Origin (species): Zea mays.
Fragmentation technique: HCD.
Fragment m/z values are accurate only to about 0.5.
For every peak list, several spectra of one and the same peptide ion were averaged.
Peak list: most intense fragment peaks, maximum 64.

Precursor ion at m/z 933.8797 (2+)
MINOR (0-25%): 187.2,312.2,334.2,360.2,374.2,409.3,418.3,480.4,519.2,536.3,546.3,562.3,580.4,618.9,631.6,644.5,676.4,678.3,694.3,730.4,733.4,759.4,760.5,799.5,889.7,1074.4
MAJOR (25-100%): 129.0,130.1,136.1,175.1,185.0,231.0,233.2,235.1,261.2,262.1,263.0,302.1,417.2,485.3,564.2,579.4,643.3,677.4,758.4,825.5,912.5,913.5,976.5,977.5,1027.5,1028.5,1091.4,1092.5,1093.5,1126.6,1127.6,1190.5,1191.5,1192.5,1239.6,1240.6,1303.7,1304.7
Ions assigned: 175.1 is y1 +R, 262.1 is y2 +S, 409.3 is y3 +M(ox), 480.4 is y4 +A, 643.3 is y5 +Y, 976.5 is y8 +SMD, 1091.4 is y9 +D, 1190.5 is y10 +V, 1303.7 is y11 +L, 231.0 is b2 +DD, 302.1 is b3 +A, 417.2 is b4 +D, 564.2 is b5 +F, 677.4 is b6 +L, 1074.4 is y9-NH3, 546.3 is b5-H2O, 536.3 is a5, 758.4 is y6 or b7-H2O, 136.1 is immonium Y, 418.3 is b4 isotope, 678.3 is b6 isotope, 977.5 is y8 isotope, 1092.5 is y9 isotope, 1304.7 is y11 isotope
Candidate sequences: {"DDADFLVDSMDYAM(ox)SR": "99%"}
Molecular formula: C77H115N19O31S2 | Monoisotopic mass: 1865.7448 Da | Intensity explained: 43% | Bonds covered: 12 of 15